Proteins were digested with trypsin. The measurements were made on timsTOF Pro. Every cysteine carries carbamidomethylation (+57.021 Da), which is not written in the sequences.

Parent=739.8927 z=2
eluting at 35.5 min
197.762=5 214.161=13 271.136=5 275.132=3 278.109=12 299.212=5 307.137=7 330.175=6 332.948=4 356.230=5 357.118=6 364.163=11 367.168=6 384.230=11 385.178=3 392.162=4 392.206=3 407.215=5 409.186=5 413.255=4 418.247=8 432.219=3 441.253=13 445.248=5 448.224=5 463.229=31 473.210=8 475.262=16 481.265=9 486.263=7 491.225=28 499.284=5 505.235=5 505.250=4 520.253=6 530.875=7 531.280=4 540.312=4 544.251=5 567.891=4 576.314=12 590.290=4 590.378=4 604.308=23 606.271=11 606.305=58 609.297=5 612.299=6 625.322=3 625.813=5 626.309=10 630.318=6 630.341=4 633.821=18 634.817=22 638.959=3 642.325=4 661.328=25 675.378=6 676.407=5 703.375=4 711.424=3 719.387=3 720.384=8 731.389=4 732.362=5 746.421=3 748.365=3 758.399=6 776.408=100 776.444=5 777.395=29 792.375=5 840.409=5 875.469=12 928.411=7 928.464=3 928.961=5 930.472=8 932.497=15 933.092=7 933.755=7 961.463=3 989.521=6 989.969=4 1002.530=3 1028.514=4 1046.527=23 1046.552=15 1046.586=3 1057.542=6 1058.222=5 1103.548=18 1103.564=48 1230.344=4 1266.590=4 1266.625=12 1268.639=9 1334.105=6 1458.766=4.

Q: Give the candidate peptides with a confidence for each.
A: LVYGGGGVGLMGATAR (prob. 99%)

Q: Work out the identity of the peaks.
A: 475.262: y5; 606.305: y6; 719.387: y7; 776.408: y8; 875.469: y9; 932.497: y10; 989.521: y11; 1046.552: y12; 1103.564: y13; 1266.625: y14; 633.821: y14²⁺; 604.308: b7; 703.375: b8; 330.175: y3-NH3; 758.399: y8-H2O; 486.263: y11-H2O²⁺; 576.314: a7; 675.378: a8

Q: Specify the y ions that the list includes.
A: y5, y6, y7, y8, y9, y10, y11, y12, y13 and y14.

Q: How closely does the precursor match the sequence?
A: The theoretical value, m/z 739.8928, yields a relative error of -0.2 ppm.

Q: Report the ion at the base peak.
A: The signal at m/z 776.408 is annotated y8: the last 8 residues (GLMGATAR), charge 1+.